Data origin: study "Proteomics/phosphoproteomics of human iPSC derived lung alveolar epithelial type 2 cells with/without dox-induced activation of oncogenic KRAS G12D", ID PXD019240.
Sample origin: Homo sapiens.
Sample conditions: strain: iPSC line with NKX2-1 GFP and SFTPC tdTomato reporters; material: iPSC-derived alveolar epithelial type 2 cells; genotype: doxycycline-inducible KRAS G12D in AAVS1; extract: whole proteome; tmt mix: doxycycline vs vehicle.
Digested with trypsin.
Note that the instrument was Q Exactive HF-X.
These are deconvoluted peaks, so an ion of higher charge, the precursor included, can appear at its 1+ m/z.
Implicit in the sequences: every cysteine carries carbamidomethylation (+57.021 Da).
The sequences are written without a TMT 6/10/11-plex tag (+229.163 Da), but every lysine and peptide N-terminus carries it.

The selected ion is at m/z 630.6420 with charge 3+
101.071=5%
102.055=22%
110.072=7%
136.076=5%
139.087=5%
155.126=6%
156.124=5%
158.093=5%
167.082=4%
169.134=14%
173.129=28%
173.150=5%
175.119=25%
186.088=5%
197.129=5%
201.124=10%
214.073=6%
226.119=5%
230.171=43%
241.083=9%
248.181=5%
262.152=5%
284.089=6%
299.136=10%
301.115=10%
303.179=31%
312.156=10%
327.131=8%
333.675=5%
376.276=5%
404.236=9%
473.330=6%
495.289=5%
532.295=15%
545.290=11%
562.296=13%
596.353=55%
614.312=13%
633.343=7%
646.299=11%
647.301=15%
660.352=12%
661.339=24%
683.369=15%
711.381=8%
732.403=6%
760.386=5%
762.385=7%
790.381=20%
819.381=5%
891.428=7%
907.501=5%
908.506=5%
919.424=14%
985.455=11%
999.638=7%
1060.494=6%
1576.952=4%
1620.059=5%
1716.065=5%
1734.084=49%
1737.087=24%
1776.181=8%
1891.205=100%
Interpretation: SSQEEEPVDPQLM[+15.9949]R 99%
Modifications: oxidation on M13 | Calculated monoisotopic mass: 1888.9039 Da | Precursor mass error: +0.1 ppm | Backbone bonds with an ion: 7 of 13 | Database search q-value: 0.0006 | Source protein: Pre-B-cell leukemia transcription factor 2 (PBX2, P40425) | Protein positions: 104-117 | Organism: Homo sapiens | Measured neutral mass: 1888.904 Da | Residues the ladder does not order: S1-S2, P7-D9, P10-M13
Peaks accounted for:
101.071=5% immonium Q
102.055=22% immonium E
110.072=7% unassigned
136.076=5% unassigned
139.087=5% unassigned
155.126=6% unassigned
156.124=5% unassigned
158.093=5% y1-NH3
167.082=4% unassigned
169.134=14% unassigned
173.129=28% unassigned
173.150=5% unassigned
175.119=25% y1
186.088=5% unassigned
197.129=5% unassigned
201.124=10% unassigned
214.073=6% unassigned
226.119=5% unassigned
230.171=43% cleaved tag
241.083=9% unassigned
248.181=5% unassigned
262.152=5% unassigned
284.089=6% unassigned
299.136=10% unassigned
301.115=10% unassigned
303.179=31% unassigned
312.156=10% unassigned
327.131=8% unassigned
333.675=5% unassigned
376.276=5% unassigned
404.236=9% b2
473.330=6% unassigned
495.289=5% unassigned
532.295=15% b3
545.290=11% y4-H2O
562.296=13% unassigned
596.353=55% y5-CH4SO
614.312=13% unassigned
633.343=7% a4
646.299=11% unassigned
647.301=15% unassigned
660.352=12% y5
661.339=24% b4
683.369=15% unassigned
711.381=8% y6-CH4SO
732.403=6% unassigned
760.386=5% unassigned
762.385=7% a5
790.381=20% b5
819.381=5% unassigned
891.428=7% a6
907.501=5% y8-CH4SO
908.506=5% y8-CH4SO+i
919.424=14% b6
985.455=11% unassigned
999.638=7% unassigned
1060.494=6% unassigned
1576.952=4% unassigned
1620.059=5% unassigned
1716.065=5% unassigned
1734.084=49% unassigned
1737.087=24% unassigned
1776.181=8% unassigned
1891.205=100% unassigned